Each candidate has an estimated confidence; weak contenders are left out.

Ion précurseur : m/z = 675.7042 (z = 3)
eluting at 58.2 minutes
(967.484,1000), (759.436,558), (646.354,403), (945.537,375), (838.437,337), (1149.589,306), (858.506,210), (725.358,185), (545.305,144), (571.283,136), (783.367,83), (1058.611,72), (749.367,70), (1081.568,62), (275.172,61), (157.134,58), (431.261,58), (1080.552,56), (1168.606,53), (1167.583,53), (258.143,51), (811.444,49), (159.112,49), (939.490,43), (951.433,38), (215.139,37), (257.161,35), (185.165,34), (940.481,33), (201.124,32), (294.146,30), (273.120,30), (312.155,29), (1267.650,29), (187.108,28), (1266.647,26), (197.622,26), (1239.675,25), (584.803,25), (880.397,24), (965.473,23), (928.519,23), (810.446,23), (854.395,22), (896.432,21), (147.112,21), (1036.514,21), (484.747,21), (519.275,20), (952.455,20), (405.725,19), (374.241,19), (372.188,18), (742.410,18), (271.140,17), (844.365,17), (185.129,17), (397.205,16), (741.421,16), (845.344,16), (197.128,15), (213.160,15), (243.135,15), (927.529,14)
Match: AIDRDPGLEISVITNGVQK
Match probability: 0.99
PTMs: none; Chemical formula: C87H149N25O30; Error: +0.3 ppm; Matched intensity: 85%; Bonds covered: 14 of 18; From protein: Intracellular protein transport protein (SMACR_02371, A0A8S8ZQM3); Location: 652-670; Species: Sordaria macrospora; Neutral mass: 2024.091 Da; Order not shown by the fragments: A1-I2, D3-D5, P6-G7
Peak assignments:
(967.484,1000) b9, (759.436,558) y7, (646.354,403) y6, (945.537,375) y9, (838.437,337) b8, (1149.589,306) b11-H2O, (858.506,210) y8, (725.358,185) b7, (545.305,144) y5, (571.283,136) b5, (783.367,83) ?, (1058.611,72) y10, (749.367,70) ?, (1081.568,62) ?, (275.172,61) y2, (157.134,58) a2, (431.261,58) y4, (1080.552,56) b10, (1168.606,53) ?, (1167.583,53) b11, (258.143,51) y2-NH3, (811.444,49) ?, (159.112,49) internal-SV-CO, (939.490,43) a9, (951.433,38) ?, (215.139,37) internal-IT, (257.161,35) y2-H2O, (185.165,34) internal-VI-CO, (940.481,33) ?, (201.124,32) internal-IS, (294.146,30) ?, (273.120,30) internal-TNG, (312.155,29) ?, (1267.650,29) ?, (187.108,28) internal-SV, (1266.647,26) ?, (197.622,26) ?, (1239.675,25) ?, (584.803,25) ?, (880.397,24) ?, (965.473,23) ?, (928.519,23) y9-NH3, (810.446,23) a8, (854.395,22) ?, (896.432,21) ?, (147.112,21) y1, (1036.514,21) ?, (484.747,21) ?, (519.275,20) ?, (952.455,20) ?, (405.725,19) ?, (374.241,19) y3, (372.188,18) internal-TNGV, (742.410,18) y7-NH3, (271.140,17) internal-NGV, (844.365,17) ?, (185.129,17) b2, (397.205,16) internal-PGLE, (741.421,16) y7-H2O, (845.344,16) ?, (197.128,15) internal-IT-H2O, (213.160,15) internal-VI, (243.135,15) internal-LE, (927.529,14) y9-H2O

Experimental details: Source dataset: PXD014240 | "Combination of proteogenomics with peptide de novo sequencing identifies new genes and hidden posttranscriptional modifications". Sample from Sordaria macrospora. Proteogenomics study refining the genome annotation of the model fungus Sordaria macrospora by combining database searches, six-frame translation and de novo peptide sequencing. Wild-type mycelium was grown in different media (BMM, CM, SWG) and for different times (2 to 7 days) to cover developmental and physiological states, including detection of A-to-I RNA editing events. The proteins had been digested by trypsin.